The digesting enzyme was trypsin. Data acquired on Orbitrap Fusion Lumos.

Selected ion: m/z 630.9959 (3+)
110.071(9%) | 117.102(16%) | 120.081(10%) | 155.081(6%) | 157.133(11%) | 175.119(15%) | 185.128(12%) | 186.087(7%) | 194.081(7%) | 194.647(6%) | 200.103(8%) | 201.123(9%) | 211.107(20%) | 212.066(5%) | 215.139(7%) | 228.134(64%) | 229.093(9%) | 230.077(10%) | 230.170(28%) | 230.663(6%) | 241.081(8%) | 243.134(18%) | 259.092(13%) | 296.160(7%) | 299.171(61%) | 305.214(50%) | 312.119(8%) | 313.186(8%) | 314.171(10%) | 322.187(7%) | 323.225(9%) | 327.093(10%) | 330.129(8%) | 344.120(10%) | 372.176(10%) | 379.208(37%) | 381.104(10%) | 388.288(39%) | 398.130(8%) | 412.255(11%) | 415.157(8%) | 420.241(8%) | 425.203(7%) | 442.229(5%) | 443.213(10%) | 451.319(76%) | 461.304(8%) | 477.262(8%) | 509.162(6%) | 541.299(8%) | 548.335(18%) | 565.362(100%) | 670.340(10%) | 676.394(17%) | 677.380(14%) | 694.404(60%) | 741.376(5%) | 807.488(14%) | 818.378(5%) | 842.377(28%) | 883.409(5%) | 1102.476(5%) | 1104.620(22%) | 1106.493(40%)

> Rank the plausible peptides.
#1 VQALEEANNDLENK[+304.2071] - 0.99

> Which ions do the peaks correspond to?
y2 (565.362); y1 (451.319); b2 (228.134); b3 (299.171); y3 (694.404); cleaved tag (305.214); b2-NH3 (211.107); y2-NH3 (548.335); int(LE) (243.134); y3-H2O (676.394); y3-NH3 (677.380); y4 (807.488); int(EE) (259.092); int(AL) (185.128); int(AL-CO) (157.133); b4 (412.255); int(ND) (230.077); int(NND) (344.120); int(ALE) (314.171); int(ALEE) (443.213); b6 (670.340); int(LEE) (372.176); int(NN) (229.093); int(EEA) (330.129); int(QAL) (313.186); int(QA) (200.103); int(ANND) (415.157); int(EE-H2O) (241.081); b5 (541.299); int(EEA-H2O) (312.119); int(AN) (186.087); int(LE-CO) (215.139); int(ALE-H2O) (296.160); b7 (741.376); int(QALE) (442.229)

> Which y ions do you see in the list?
y1, y2, y3 and y4.

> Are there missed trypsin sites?
Missed sites: 0.